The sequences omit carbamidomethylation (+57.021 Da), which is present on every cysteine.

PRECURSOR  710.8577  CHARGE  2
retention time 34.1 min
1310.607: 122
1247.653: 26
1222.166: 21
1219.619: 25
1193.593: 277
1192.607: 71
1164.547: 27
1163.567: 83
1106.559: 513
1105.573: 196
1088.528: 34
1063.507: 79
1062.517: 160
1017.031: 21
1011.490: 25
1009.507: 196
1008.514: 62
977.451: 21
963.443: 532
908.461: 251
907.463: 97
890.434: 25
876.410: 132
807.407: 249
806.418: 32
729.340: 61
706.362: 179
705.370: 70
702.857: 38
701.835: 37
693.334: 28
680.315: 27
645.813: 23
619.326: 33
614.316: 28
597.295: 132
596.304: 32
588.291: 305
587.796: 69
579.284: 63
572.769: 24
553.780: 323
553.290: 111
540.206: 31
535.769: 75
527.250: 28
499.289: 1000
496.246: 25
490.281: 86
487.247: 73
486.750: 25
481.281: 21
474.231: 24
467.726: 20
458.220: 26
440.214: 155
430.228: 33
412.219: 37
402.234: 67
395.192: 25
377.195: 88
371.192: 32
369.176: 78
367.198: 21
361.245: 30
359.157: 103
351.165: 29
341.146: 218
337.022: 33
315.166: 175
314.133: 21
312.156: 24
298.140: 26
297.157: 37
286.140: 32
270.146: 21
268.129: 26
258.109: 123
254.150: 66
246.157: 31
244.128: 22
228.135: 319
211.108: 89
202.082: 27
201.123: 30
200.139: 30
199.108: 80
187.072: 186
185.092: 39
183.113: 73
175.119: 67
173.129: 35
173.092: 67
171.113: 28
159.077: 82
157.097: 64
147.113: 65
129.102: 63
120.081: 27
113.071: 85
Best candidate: LNSPTTTSQ[Deamidated]IMAR
Confidence: 99%
PTMs: deamidation on Q9
Theoretical neutral mass: 1419.7028 Da
Intensity explained: 40%
From protein: Hairy/enhancer-of-split related with YRPW motif protein 2 (HEY2, Q9UBP5)
Position in protein: 37-49
Species: Homo sapiens
Explained peaks:
- 175.119: y1
- 200.139: a2
- 211.108: b2-NH3
- 228.135: b2
- 246.157: y2
- 268.129: int(SPT-H2O)
- 286.140: int(SPT)
- 297.157: b3-H2O
- 298.140: b3-NH3
- 315.166: b3
- 377.195: y3
- 395.192: b4-NH3
- 412.219: b4
- 490.281: y4
- 496.246: b5-NH3
- 553.780: y10++
- 588.291: y11-H2O++
- 596.304: b6-H2O
- 597.295: y11++
- 614.316: b6
- 619.326: y5
- 645.813: y12-NH3++
- 706.362: y6
- 807.407: y7
- 890.434: y8-H2O
- 908.461: y8
- 1009.507: y9
- 1088.528: y10-H2O
- 1106.559: y10
- 1193.593: y11

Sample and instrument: The sample material stems from Homo sapiens. The protein sample was treated with trypsin for digestion. Fragmentation was carried out by HCD.